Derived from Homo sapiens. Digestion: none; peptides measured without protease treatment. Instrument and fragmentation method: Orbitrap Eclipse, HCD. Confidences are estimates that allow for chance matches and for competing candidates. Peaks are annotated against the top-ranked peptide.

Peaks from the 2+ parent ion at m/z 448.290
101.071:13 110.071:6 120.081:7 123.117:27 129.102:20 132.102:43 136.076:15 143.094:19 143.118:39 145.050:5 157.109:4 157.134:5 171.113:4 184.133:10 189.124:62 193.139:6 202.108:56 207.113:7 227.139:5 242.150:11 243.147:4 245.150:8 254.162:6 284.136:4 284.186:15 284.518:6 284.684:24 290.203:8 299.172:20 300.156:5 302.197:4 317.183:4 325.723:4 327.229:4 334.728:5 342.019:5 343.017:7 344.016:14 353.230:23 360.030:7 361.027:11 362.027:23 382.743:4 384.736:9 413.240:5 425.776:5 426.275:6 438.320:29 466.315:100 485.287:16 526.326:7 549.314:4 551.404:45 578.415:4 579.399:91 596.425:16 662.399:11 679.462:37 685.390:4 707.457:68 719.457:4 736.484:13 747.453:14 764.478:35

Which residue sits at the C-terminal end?
L/I, that is, leucine or isoleucine.

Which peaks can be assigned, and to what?
101.071 imm. Q; 132.102 y1; 171.113 y2-H2O; 189.124 y2; 242.150 internal-LQ; 254.162 b2; 290.203 b5²⁺; 299.172 y3-H2O; 300.156 y3-NH3; 317.183 y3; 353.230 b3; 382.743 b7²⁺; 413.240 y4-NH3; 438.320 a4; 466.315 b4; 526.326 y5-NH3; 551.404 a5; 579.399 b5; 679.462 a6; 707.457 b6; 736.484 a7; 747.453 b7-NH3; 764.478 b7

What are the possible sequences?
RPVILQGL
Certainty: 99%